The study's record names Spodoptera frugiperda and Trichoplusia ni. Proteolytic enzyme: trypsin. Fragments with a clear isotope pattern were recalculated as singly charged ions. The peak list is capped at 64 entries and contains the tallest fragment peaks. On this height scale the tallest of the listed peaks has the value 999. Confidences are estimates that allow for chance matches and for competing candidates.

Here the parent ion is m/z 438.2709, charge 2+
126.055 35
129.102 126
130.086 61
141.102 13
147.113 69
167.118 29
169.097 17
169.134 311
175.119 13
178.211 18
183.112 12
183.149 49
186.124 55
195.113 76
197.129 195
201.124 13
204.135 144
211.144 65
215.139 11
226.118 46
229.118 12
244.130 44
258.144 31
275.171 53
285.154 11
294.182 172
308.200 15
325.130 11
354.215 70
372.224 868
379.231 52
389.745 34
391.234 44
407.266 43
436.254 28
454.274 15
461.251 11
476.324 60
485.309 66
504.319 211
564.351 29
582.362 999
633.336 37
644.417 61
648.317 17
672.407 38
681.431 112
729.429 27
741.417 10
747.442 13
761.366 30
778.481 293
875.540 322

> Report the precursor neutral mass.
Multiplying (m/z − 1.00728) by 2 gives a neutral mass of 874.527 Da.

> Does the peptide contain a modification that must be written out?
None to report.

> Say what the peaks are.
y(1) 147.113
y(2) 204.135
y(3) 275.171
y(4) 372.224
y(5) 485.309
y(6) 582.362
y(7) 681.431
y(8) 778.481
y(8)++ 389.745
b(2) 195.113
b(3) 294.182
b(4) 391.234
b(5) 504.319
b(7) 672.407
b(8) 729.429
y(1)-H2O 129.102
y(1)-NH3 130.086
y(2)-H2O 186.124
y(3)-NH3 258.144
y(4)-H2O 354.215
a(2) 167.118
a(5) 476.324
a(7) 644.417
precursor 875.540
internal PA-CO 141.102
internal PA 169.097
internal PV-CO 169.134
internal PL-CO 183.149
internal PV 197.129
internal PL 211.144
internal PAG 226.118
internal PLPA 379.231
internal PVPL 407.266
internal PLPAG 436.254

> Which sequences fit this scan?
PPVPLPAGK
Chance of being right: 0.99

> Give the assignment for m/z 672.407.
That peak, m/z 672.407, is b(7): the first 7 residues (PPVPLPA), charge 1+.

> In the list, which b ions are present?
b2, b3, b4, b5, b7 and b8.

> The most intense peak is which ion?
You are looking at y(6) at m/z 582.362, which corresponds to the last 6 residues (PLPAGK), charge 1+.

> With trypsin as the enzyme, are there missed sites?
No.